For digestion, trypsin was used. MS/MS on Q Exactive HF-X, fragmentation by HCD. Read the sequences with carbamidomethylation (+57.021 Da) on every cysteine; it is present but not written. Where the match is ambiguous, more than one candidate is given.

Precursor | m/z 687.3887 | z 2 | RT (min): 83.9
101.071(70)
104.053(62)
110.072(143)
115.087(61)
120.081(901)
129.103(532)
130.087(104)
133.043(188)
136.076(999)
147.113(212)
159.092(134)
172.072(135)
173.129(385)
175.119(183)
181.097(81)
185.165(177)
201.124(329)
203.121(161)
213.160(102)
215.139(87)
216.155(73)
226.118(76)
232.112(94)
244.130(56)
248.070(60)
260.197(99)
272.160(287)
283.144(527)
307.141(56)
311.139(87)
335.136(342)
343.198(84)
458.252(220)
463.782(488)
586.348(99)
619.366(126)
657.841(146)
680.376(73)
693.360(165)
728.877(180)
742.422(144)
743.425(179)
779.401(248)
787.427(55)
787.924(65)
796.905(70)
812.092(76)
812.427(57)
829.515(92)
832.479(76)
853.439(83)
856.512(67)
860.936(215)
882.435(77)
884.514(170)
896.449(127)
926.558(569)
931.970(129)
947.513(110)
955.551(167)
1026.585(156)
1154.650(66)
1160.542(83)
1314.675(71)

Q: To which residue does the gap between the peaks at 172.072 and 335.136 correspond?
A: Measured gap 163.064 versus residue mass 163.063: a match to tyrosine (Y).

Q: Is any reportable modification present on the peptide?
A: No, nothing to report.

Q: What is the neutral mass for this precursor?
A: 1372.763 Da, found by subtracting 1.00728 from the m/z and multiplying the difference by 2.

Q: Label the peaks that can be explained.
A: 110.07 = H immonium; 136.08 = Y immonium; 172.07 = b2; 175.12 = y1; 307.14 = a3; 335.14 = b3; 463.78 = y8²⁺; 619.37 = y5; 926.56 = y8

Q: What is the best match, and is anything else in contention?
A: GNYLPPLPLPHR
Match confidence: 0.99
Likely interfering peptide: SLAAYTAACQAAGAAVKPWR, 3+, precursor 688.36. Ions: 201.12 = b2; 272.16 = b3; 343.20 = b4; 458.25 = y3; 586.35 = y4; 884.51 = y8; 955.55 = y9; 1026.59 = y10; 1154.65 = y11; 1314.68 = y12